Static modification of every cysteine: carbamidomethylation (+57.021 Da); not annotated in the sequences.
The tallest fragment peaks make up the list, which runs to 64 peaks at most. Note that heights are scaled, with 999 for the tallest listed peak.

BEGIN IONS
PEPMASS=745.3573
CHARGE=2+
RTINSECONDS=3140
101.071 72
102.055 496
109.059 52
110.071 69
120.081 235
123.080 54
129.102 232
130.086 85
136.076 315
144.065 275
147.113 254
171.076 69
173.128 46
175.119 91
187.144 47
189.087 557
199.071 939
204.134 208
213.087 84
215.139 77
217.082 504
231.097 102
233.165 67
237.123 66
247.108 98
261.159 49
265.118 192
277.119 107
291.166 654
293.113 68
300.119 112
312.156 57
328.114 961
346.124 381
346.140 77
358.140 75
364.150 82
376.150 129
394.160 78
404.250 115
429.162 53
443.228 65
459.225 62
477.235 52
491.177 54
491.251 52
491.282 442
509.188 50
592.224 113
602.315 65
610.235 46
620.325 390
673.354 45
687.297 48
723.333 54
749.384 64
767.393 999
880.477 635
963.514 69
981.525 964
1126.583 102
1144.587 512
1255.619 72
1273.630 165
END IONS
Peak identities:
- y7, 767.393
- y9, 981.525
- b3-18, 328.114
- b2-18, 199.071
- y3, 291.166
- y8, 880.477
- a2, 189.087
- y10, 1144.587
- b2, 217.082
- imm E, 102.055
- y5, 491.282
- y6, 620.325
- b3, 346.124
- imm Y, 136.076
- y1, 147.113
- imm F, 120.081
- y1-18, 129.102
- y2, 204.134
- int. YT, 265.118
- y11, 1273.630
- int. TEY-18, 376.150
- y4, 404.250
- b5-18, 592.224
- int. FE, 277.119
- int. TE, 231.097
- y10-18, 1126.583
- int. YT-18, 247.108
- y1-17, 130.086
- int. TE-18, 213.087
- int. FES, 364.150
- int. TEY, 394.160
- int. TL, 215.139
- int. FES-18, 346.140
- y11-18, 1255.619
- y9-18, 963.514
- int. EY, 293.113
- int. LF-28, 233.165
- int. YT-28, 237.123
- y6-18, 602.315
- y7-18, 749.384
- b4-18, 491.177
- int. TLFE, 491.251
- int. LFES, 477.235
- b4, 509.188
- int. LF, 261.159
- int. TL-28, 187.144
- b5, 610.235
Call: N[+0.9840]TEYTLFESISGK (98%)
Monoisotopic mass: 1488.6984 Da | Precursor error: +1.1 ppm | Intensity explained: 90% | Bond coverage: 11 of 12 | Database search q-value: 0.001 | Precursor neutral mass: 1488.700 Da | Order taken from the database: N1-T2

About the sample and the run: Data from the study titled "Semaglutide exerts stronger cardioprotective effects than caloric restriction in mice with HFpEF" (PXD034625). The sample was sourced from Mus musculus. The sample: material: blood plasma. Enzyme: trypsin. MS2 fragmentation method: HCD.